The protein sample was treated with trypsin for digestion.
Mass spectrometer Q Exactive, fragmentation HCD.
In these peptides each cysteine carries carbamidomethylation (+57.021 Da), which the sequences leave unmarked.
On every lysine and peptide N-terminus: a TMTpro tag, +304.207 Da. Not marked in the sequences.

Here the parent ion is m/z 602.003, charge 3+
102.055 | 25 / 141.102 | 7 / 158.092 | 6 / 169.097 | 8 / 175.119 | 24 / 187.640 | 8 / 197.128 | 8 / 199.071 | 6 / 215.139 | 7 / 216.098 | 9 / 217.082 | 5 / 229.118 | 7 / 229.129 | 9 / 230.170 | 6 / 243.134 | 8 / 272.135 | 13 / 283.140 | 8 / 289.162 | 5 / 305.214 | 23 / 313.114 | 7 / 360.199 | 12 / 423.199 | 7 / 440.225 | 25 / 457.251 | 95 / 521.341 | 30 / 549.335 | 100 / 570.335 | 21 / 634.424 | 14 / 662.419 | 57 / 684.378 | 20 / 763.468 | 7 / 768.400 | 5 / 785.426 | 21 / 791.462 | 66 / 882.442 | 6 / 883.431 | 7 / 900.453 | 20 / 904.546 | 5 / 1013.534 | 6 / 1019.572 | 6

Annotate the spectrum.
175.12	y1
289.16	y2
360.20	y3
457.25	y4
229.13	y4^2+
570.34	y5
684.38	y6
785.43	y7
900.45	y8
1013.53	y9
549.34	b2
662.42	b3
791.46	b4
904.55	b5
1019.57	b6
158.09	y1-NH3
272.14	y2-NH3
440.23	y4-NH3
768.40	y7-NH3
882.44	y8-H2O
883.43	y8-NH3
521.34	a2
634.42	a3
763.47	a4
141.10	int. PA-CO
169.10	int. PA
199.07	int. DT-H2O
215.14	int. LE-CO
216.10	int. TN
217.08	int. DT
229.12	int. LD
243.13	int. LE
283.14	int. PAN
102.06	imm(E)
305.21	cleaved tag

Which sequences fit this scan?
PFLELDTNLPANR (prob. 0.99)

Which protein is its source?
D-dopachrome decarboxylase (DDT, P30046), residues 2 to 14; the same sequence is also encoded elsewhere (other genes: 1).

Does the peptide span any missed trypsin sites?
Missed cleavages: none.

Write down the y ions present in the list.
y1, y2, y3, y4, y5, y6, y7, y8 and y9.